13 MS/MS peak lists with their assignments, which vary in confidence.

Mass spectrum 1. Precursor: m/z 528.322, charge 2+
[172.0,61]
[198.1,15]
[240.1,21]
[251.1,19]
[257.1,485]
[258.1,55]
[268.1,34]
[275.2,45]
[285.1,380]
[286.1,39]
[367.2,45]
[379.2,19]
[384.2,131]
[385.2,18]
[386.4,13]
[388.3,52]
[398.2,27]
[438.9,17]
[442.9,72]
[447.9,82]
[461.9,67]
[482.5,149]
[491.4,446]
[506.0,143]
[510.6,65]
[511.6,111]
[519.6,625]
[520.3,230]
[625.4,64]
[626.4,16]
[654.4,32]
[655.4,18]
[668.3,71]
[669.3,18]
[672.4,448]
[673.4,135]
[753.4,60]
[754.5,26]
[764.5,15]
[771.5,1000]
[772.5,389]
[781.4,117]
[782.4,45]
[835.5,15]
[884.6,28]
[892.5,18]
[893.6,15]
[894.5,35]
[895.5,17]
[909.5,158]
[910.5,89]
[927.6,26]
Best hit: [Carbamidomethyl]-NLVFHLKK (likely, 75%); else something unlisted (unlikely, 25%)
Fragment matches:
b1	172.0
a2	257.1
b2-NH3	268.1
y2	275.2
b2	285.1
b3-NH3	367.2
b3	384.2
b3 isotope	385.2
y3	388.3
y7^2	442.9
p-H2O^2	519.6
p-NH3^2	520.3
y5-H2O	654.4
b5	668.3
b5 isotope	669.3
y5	672.4
y5 isotope	673.4
y6	771.5
y6 isotope	772.5
b6	781.4
b6 isotope	782.4
y7	884.6
b7-NH3	892.5
b7	909.5
b7 isotope	910.5

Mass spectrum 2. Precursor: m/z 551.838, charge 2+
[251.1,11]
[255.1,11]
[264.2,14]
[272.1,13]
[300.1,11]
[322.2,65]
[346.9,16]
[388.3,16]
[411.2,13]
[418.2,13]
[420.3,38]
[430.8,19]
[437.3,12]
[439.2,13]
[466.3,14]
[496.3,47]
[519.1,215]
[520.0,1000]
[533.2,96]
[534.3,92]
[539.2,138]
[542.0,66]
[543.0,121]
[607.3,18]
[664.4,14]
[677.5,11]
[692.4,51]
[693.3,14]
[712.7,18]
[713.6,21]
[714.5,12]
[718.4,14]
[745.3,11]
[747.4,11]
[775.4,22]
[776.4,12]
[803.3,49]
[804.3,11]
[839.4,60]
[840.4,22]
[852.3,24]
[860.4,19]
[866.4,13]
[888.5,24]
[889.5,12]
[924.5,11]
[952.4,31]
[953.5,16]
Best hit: R[Label:13C(6)]IGYPVM[Oxidation]IK[Label:2H(4)] (possible, 45%); else something unlisted (possible, 55%)
Fragment matches:
b7^2	420.3
b4	496.3
p-H2O^2	543.0
b6	692.4
b6 isotope	693.3
b7	839.4
b7 isotope	840.4
b8	952.4
b8 isotope	953.5

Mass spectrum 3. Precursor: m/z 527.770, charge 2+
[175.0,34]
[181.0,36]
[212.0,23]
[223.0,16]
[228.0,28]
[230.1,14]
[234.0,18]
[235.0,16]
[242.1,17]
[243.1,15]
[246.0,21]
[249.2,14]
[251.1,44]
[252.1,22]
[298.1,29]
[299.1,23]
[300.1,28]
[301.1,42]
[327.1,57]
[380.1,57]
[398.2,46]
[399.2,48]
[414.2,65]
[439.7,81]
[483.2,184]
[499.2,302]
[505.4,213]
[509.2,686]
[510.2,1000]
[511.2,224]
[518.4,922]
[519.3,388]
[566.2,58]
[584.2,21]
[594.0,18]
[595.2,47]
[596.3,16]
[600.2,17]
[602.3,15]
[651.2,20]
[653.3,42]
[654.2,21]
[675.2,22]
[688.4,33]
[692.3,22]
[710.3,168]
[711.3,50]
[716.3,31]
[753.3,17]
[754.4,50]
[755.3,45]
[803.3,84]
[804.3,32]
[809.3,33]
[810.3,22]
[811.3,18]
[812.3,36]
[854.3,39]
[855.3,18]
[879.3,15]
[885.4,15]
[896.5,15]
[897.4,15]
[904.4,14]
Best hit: TGSVGSWGAAR[Label:13C(6)] (confident, 99%)
Fragment matches:
y1	181.0
b3-H2O	228.0
b3	246.0
y2	252.1
y4	380.1
y9-H2O^2	439.7
p-H2O^2	518.4
y5	566.2
y6	653.3
y6 isotope	654.2
b7	675.2
y7-H2O	692.3
y7	710.3
y7 isotope	711.3
b9	803.3
b9 isotope	804.3
y8	809.3
y8 isotope	810.3

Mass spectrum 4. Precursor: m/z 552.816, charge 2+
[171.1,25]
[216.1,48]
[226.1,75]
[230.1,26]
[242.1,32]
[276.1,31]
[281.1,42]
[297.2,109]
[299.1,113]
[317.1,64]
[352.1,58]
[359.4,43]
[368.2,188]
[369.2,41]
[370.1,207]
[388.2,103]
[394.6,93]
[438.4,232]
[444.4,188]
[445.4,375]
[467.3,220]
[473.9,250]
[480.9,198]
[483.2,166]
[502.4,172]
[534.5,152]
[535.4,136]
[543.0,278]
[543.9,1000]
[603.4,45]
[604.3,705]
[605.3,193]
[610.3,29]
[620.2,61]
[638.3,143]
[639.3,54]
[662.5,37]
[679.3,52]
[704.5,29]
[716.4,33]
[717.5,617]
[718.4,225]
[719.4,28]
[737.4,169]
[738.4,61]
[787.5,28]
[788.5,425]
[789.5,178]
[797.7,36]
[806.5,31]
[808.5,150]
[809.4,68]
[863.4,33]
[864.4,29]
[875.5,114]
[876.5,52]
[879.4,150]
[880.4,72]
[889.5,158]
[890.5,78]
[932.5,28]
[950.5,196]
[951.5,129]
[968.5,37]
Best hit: TGASALHVAAAK[Label:13C(6)15N(2)] (confident, 99%)
Fragment matches:
y2	226.1
b3	230.1
y3	297.2
b4-H2O	299.1
b4	317.1
y7^2	359.4
y4	368.2
y4 isotope	369.2
b5-H2O	370.1
b5	388.2
y9^2	438.4
y5	467.3
y10^2	473.9
b6-H2O	483.2
y11^2	502.4
p-H2O^2	543.9
y6	604.3
y6 isotope	605.3
a7	610.3
b7-H2O	620.2
b7	638.3
b7 isotope	639.3
y7	717.5
y7 isotope	718.4
b8	737.4
b8 isotope	738.4
y8	788.5
y8 isotope	789.5
b9	808.5
b9 isotope	809.4
y9	875.5
y9 isotope	876.5
b10	879.4
b10 isotope	880.4
b11-H2O	932.5
b11	950.5
b11 isotope	951.5

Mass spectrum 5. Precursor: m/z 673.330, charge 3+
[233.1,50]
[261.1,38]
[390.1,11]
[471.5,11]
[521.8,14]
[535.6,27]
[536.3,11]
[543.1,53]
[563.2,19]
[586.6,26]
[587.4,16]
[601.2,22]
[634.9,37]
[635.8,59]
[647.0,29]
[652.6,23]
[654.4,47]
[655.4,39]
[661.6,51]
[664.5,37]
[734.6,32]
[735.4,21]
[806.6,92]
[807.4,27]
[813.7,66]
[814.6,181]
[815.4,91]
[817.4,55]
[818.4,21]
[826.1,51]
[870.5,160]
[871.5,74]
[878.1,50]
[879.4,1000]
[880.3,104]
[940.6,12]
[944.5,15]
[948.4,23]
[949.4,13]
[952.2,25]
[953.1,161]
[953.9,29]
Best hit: LFEC[Carbamidomethyl]DR[Label:13C(6)]DQMYYNLLK[Label:2H(4)] (confident, 99%)
Fragment matches:
a2	233.1
b2	261.1
b3	390.1
b8^2	535.6
b9^2	601.2
y5	654.4
y12^2	814.6
y6	817.4
y6 isotope	818.4
y13-H2O^2	870.5
b13^2	878.1
y13^2	879.4
y7	948.4
y7 isotope	949.4
y14^2	953.1

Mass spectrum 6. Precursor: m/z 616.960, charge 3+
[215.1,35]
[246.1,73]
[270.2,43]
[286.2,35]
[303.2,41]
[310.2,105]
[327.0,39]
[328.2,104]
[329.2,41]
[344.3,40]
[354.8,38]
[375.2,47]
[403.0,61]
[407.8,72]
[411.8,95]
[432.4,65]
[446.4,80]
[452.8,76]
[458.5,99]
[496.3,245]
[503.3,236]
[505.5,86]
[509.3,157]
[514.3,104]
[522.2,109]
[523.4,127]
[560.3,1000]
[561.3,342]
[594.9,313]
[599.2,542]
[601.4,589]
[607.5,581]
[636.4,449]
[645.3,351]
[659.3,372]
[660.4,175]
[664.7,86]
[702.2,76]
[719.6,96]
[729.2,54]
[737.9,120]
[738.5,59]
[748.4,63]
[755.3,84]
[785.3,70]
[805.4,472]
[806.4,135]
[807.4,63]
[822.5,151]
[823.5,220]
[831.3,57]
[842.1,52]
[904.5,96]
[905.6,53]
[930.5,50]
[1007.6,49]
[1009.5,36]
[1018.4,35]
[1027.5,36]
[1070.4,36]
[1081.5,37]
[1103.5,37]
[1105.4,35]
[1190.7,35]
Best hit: [Carbamidomethyl]-NATGC[Carbamidomethyl]LRNVSSAGEEAR (unlikely, 30%); else something unlisted (likely, 70%)
Fragment matches:
a2	215.1
y2	246.1
b3	344.3
y3	375.2
b9^2	522.2
y16^3	560.3
y12^2 or b12^2	645.3
b13-H2O^2 or b13-NH3^2	664.7
y7	719.6
b14^2	737.9

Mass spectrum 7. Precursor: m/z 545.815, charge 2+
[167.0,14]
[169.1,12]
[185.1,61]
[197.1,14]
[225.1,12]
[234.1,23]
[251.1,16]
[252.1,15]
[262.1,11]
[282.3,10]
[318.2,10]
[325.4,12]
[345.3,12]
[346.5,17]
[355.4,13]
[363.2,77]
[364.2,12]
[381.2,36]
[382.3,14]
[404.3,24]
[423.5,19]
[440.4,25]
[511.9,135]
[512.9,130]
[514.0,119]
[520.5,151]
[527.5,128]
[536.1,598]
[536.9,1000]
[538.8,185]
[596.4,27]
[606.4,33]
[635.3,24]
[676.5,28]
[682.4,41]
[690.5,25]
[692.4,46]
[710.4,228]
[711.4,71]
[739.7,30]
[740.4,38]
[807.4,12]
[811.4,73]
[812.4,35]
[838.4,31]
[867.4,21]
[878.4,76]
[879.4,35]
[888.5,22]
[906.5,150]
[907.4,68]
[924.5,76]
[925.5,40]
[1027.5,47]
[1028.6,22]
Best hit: R[Label:13C(6)15N(4)]ISQSQPVR[Label:13C(6)15N(4)] (confident, 99%)
Fragment matches:
y1	185.1
b2-H2O	262.1
y3-H2O	363.2
y3	381.2
p-H2O^2	536.9
y5	596.4
a6	682.4
b6-H2O	692.4
b6	710.4
b6 isotope	711.4
b7	807.4
y7	811.4
y7 isotope	812.4
a8	878.4
b8-H2O	888.5
b8	906.5
y8	924.5
y8 isotope	925.5

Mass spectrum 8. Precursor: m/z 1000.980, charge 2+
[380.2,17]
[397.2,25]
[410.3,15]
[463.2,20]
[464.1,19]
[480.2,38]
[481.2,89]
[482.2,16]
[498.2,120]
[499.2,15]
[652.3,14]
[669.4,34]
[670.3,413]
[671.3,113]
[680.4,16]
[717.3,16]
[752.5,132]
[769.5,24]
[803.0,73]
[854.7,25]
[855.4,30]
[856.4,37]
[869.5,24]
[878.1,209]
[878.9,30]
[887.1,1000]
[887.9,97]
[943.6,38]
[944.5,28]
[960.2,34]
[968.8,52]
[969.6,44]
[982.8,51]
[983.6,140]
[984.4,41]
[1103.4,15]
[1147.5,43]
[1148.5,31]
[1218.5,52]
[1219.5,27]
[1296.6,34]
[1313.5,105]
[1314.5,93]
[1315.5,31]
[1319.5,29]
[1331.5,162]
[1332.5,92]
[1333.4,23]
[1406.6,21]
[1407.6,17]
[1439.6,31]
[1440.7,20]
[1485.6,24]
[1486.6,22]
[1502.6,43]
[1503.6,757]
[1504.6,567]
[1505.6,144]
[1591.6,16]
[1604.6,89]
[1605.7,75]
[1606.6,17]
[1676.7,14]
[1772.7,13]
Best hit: NNPATPSTAM[Oxidation]GSSVPYSTAK[Label:2H(4)] (confident, 99%)
Fragment matches:
b4	397.2
b5-H2O	480.2
b5-NH3	481.2
b5-NH3 isotope	482.2
b5	498.2
b5 isotope	499.2
y6	670.3
y6 isotope	671.3
y15^2	752.5
y7	769.5
y16^2	803.0
y8	856.4
y18-H2O^2	878.1
y18^2	887.1
y11	1147.5
y11 isotope	1148.5
y12	1218.5
y12 isotope	1219.5
b14-H2O	1313.5
y13	1319.5
b14	1331.5
b14 isotope	1332.5
y14	1406.6
y14 isotope	1407.6
y15-H2O	1485.6
y15	1503.6
y15 isotope	1504.6
b16	1591.6
y16	1604.6
y16 isotope	1605.7

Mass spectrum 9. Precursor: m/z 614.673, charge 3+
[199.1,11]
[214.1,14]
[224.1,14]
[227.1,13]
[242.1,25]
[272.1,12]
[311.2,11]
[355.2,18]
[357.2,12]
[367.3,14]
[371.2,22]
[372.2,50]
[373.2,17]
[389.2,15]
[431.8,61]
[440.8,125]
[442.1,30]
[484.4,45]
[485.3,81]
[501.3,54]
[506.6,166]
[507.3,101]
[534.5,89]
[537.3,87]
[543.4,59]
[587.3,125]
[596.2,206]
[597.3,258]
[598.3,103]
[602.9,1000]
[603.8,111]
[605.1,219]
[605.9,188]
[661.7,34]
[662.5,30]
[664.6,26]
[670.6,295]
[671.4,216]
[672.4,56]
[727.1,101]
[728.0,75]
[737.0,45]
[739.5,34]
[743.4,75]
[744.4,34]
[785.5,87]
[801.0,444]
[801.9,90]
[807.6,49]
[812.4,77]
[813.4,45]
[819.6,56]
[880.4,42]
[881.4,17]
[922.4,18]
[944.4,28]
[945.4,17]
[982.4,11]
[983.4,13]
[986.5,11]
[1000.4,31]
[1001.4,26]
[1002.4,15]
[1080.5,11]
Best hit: QIFLGGVDK[Label:2H(4)]HTQFWR[Label:13C(6)] (confident, 99%)
Fragment matches:
b2	242.1
b3-H2O	371.2
y6^2	440.8
b4-H2O	484.4
b4-NH3 or y12^3	485.3
y7^2	506.6
y13^3	534.5
y11^2	670.6
y5	743.4
y5 isotope	744.4
y13^2	801.0
b8-H2O	812.4
y6	880.4
y6 isotope	881.4

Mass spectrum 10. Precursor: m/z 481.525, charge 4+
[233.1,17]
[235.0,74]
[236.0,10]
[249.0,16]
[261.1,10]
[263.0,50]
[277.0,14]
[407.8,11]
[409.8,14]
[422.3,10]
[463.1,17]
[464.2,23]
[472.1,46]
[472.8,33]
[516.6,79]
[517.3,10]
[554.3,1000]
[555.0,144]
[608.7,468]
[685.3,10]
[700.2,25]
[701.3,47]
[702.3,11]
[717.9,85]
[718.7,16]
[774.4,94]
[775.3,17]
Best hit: VYLLYR[Label:13C(6)]PGHYDILYK[Label:2H(4)] (probable, 90%)
Fragment matches:
a2	235.0
b2	263.0
y13^3	554.3
y14^3	608.7
y11^2	717.9
y12^2	774.4

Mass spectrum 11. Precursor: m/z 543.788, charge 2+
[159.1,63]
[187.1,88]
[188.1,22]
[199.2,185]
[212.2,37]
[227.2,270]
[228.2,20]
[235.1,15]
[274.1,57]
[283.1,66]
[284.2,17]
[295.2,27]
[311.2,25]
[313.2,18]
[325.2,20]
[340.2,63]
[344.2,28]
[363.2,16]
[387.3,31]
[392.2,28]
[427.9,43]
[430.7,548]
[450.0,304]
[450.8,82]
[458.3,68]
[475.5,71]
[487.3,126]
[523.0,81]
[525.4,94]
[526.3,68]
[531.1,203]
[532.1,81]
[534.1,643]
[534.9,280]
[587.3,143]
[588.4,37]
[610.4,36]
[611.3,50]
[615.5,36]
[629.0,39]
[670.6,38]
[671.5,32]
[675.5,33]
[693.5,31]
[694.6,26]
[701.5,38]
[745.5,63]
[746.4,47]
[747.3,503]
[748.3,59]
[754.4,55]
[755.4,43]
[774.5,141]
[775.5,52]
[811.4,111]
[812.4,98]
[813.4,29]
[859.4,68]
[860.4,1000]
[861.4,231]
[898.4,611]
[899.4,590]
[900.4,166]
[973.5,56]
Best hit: ILLC[Carbamidomethyl]ENYR[Label:13C(6)] (confident, 99%)
Fragment matches:
a2	199.2
b2	227.2
b3	340.2
y2	344.2
y6^2	430.7
y3	458.3
y7^2	487.3
y4	587.3
y4 isotope	588.4
b5-H2O	611.3
y5	747.3
y5 isotope	748.3
y6	860.4
y6 isotope	861.4
y7	973.5

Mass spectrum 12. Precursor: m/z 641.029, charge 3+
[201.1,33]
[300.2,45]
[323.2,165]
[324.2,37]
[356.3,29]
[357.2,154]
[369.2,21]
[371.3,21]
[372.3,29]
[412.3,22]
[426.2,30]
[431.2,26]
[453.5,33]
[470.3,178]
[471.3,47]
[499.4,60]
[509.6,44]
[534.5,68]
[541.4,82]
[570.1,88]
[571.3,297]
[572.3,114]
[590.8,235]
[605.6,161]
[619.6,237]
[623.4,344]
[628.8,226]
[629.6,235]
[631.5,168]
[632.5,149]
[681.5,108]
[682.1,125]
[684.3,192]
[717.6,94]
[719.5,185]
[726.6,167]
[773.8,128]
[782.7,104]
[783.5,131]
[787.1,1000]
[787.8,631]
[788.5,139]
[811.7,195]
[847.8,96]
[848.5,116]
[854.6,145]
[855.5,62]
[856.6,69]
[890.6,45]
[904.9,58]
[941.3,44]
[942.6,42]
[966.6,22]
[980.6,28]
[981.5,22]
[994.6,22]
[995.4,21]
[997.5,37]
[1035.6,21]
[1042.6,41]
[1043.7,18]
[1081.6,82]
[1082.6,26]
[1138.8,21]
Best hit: AGK[Label:13C(6)15N(2)]DLVSSLTSGLLTIGDR[Label:13C(6)15N(4)] (probable, 90%)
Fragment matches:
y2	300.2
y3	357.2
b9-H2O^2	431.2
y4	470.3
b11^2	534.5
y5	571.3
y5 isotope	572.3
b13^2	619.6
y6	684.3
b15-H2O^2	717.6
b15^2	726.6
b17^2	811.7
y8	854.6
y8 isotope	855.5
b10	980.6
b10 isotope	981.5
y10	1042.6
y10 isotope	1043.7

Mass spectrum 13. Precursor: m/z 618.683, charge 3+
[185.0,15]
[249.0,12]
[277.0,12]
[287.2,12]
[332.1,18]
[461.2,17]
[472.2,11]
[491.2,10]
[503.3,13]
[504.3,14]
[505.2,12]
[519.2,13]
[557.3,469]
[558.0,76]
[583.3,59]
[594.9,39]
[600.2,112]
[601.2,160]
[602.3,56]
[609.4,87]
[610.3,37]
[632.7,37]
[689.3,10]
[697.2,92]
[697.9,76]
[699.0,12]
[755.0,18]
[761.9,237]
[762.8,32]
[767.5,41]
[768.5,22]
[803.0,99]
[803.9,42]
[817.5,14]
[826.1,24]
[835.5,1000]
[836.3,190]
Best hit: ALFEEVPELLTEAEK[Label:2H(4)]K[Label:2H(4)] (probable, 90%)
Fragment matches:
y14^3	557.3
y10^2	583.3
y11^2	632.7
y12^2	697.2
y13^2	761.9
y14^2	835.5

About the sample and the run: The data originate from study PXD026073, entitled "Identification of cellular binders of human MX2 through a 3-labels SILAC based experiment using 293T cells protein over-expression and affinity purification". Organism of origin: Homo sapiens. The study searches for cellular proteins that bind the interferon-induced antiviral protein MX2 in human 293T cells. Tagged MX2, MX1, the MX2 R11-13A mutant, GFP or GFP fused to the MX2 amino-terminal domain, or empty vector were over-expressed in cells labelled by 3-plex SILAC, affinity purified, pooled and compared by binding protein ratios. The protein sample was treated with trypsin for digestion. Instrument | LTQ Orbitrap Velos. The fragment scans are low resolution (about ±0.5 m/z).